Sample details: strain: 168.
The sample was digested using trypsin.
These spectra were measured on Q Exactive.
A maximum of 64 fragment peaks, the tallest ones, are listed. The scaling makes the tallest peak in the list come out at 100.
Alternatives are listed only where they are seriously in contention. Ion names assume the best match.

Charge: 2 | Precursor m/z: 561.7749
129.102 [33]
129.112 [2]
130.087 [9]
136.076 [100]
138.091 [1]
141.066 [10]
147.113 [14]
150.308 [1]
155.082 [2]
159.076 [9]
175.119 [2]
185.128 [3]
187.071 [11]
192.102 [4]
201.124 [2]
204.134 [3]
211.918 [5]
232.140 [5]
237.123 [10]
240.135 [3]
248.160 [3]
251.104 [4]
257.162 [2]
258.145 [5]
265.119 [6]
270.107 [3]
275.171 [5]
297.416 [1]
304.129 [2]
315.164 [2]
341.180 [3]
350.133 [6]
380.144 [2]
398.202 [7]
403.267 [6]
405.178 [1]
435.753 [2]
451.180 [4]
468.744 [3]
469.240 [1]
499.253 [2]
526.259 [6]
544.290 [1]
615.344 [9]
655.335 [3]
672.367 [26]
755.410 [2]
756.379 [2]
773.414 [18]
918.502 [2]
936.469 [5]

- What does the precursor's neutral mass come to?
  1121.535 Da, i.e. (m/z − 1.00728) × 2.

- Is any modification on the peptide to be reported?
  No, nothing to report.

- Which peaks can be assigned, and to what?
  imm. Y = 136.076, y1-18 = 129.102, y6 = 672.367, y7 = 773.414, y1 = 147.113, b2 = 187.071, internal YT-28 = 237.123, y5 = 615.344, y1-17 = 130.087, a2 = 159.076, internal GPDK = 398.202, internal YT = 265.119, y3 = 403.267, y9^2+ = 526.259, b3 = 350.133, y2-17 = 258.145, y2 = 275.171, y8 = 936.469, b4 = 451.180, internal GPD = 270.107, internal PDK = 341.180, y6-17 = 655.335, y8^2+ = 468.744, y2-18 = 257.162, internal GP = 155.082, y7-18 = 755.410, y7-17 = 756.379, internal DYT = 380.144, internal PDKQ = 469.240

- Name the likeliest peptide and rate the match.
  ADYTGPDKQK (0.99)